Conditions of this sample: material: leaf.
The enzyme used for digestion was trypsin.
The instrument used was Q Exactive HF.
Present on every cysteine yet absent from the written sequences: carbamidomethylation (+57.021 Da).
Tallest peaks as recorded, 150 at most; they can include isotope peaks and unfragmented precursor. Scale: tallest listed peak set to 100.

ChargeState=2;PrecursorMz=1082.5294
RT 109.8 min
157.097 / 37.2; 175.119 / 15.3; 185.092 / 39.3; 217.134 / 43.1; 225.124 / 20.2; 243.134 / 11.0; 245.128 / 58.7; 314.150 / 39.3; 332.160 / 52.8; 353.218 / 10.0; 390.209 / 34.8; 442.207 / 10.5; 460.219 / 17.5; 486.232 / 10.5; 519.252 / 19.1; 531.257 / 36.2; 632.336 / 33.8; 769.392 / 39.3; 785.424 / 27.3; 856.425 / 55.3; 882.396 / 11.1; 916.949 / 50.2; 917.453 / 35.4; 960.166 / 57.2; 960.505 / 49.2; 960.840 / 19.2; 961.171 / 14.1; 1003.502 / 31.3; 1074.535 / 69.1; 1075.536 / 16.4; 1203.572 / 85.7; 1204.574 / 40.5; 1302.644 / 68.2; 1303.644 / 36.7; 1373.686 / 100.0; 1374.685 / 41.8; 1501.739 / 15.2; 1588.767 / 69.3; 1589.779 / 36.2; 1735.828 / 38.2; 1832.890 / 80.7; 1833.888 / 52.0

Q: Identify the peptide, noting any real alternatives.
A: SPFPFSQAVEAFSHLETNR (prob. 0.99)

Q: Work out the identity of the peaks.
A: {"157.097": "a2", "175.119": "y1", "185.092": "b2", "217.134": "int. PF-CO", "225.124": "int. LE-H2O", "243.134": "int. LE", "245.128": "int. PF", "314.150": "b3-H2O", "332.160": "b3", "390.209": "y3", "460.219": "int. PFSQ", "519.252": "y4", "531.257": "int. PFSQA", "632.336": "y5", "769.392": "y6", "856.425": "y7", "916.949": "y16 2+", "917.453": "y16 2+ iso1", "1003.502": "y8", "1074.535": "y9", "1075.536": "y9 iso1", "1203.572": "y10", "1204.574": "y10 iso1", "1302.644": "y11", "1303.644": "y11 iso1", "1373.686": "y12", "1374.685": "y12 iso1", "1501.739": "y13", "1588.767": "y14", "1589.779": "y14 iso1", "1735.828": "y15", "1832.890": "y16", "1833.888": "y16 iso1"}

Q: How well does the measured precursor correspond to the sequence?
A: Calculated m/z: 1082.5265; error: +2.6 ppm.

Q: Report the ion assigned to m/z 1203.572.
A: m/z 1203.572 = y10; the last 10 residues (EAFSHLETNR), charge 1+.

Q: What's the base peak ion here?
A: The peak at m/z 1373.686 is assigned to y12, which represents the last 12 residues (AVEAFSHLETNR), charge 1+.

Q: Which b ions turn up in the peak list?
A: b2 and b3.